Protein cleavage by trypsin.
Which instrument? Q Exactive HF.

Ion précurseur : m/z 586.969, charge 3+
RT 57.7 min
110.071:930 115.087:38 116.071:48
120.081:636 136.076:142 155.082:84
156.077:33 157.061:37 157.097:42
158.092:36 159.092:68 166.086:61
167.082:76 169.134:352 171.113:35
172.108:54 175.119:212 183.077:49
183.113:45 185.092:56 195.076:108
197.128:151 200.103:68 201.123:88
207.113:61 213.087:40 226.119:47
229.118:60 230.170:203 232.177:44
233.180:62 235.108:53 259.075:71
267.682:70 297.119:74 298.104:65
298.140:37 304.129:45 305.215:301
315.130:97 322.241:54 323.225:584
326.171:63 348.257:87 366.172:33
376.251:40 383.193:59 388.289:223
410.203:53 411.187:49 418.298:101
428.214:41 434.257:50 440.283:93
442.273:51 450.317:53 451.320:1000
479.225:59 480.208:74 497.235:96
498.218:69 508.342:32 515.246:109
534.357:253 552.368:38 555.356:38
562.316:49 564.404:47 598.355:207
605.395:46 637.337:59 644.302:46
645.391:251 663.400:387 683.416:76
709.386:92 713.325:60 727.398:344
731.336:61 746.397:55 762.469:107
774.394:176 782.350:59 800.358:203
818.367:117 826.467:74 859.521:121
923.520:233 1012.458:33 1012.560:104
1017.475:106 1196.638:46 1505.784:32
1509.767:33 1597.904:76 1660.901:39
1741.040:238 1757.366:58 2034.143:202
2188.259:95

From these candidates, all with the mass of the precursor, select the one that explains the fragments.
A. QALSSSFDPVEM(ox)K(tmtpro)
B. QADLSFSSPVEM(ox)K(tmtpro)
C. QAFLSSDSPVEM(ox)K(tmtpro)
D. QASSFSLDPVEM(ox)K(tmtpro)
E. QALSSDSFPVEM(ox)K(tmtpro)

QADLSFSSPVEM(ox)K(tmtpro), choice B.

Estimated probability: 0.99
Fragment ions: 120.08 imm F; 172.11 a(2); 183.08 b(2)-NH3; 200.10 b(2); 297.12 b(3)-H2O; 298.10 b(3)-NH3; 305.22 whole tag; 315.13 b(3); 326.17 int. PVE; 410.20 b(4)-H2O; 411.19 b(4)-NH3; 428.21 b(4); 451.32 y(1); 497.24 b(5)-H2O; 498.22 b(5)-NH3; 515.25 b(5); 534.36 y(2)-CH4SO; 598.36 y(2); 644.30 b(6)-H2O; 663.40 y(3)-CH4SO; 709.39 y(3)-H2O; 727.40 y(3); 731.34 b(7)-H2O; 762.47 y(4)-CH4SO; 818.37 b(8)-H2O; 826.47 y(4); 859.52 y(5)-CH4SO; 923.52 y(5)